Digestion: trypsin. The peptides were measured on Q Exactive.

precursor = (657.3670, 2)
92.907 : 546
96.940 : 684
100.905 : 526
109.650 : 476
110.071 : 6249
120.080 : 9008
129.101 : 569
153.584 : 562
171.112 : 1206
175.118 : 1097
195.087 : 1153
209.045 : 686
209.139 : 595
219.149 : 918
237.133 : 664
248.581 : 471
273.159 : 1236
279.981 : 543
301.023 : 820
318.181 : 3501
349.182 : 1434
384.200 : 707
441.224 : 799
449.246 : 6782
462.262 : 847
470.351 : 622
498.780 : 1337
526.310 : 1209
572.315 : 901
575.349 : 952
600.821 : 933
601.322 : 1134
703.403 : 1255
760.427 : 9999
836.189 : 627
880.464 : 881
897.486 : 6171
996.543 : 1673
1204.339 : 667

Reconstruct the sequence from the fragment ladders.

The precursor sits at m/z 657.3670 with charge 2+, so the neutral mass is 1312.719 Da.

From a start of water plus a proton (19.018), the y ions read from the C-terminal end:
y1 175.118: +156.100 = R
y3 349.182: +174.064 = possibly S + S
y4 462.262: +113.080 = L/I
y5 575.349: +113.087 = L/I
y6 703.403: +128.054 = Q
y7 760.427: +57.024 = G
y8 897.486: +137.059 = H
y9 996.543: +99.057 = V
Last y -> MH+ (whole peptide): 317.18 = unidentified residues

Beginning at a proton (1.007), read the b ions from the N-terminus:
b2 171.112: +170.105 = a gap that fits A + V, or G + L/I (order open)
b3 318.181: +147.069 = F

That gives [gap 170.105]FVHGQLL[gap 174.064]R; these steps do not settle the rest. Read L as L or I.

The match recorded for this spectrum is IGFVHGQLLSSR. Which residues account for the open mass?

Gap 170.105 -> IG (170.106)
Gap 174.064 -> SS (174.064)
Its calculated mass is 1312.725 Da, and the precursor gives 1312.719.

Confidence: 99%
Peak identities: 110.071 imm(H), 120.080 imm(F), 171.112 b2, 175.118 y1, 195.087 internal HG, 209.139 internal VH-28, 237.133 internal VH, 318.181 b3, 349.182 y3, 384.200 internal FVH, 441.224 internal GFVH, 449.246 y8^2, 462.262 y4, 498.780 y9^2, 572.315 y10^2, 575.349 y5, 600.821 y11^2, 601.322 y11^2 13C, 703.403 y6, 760.427 y7, 880.464 y8-17, 897.486 y8, 996.543 y9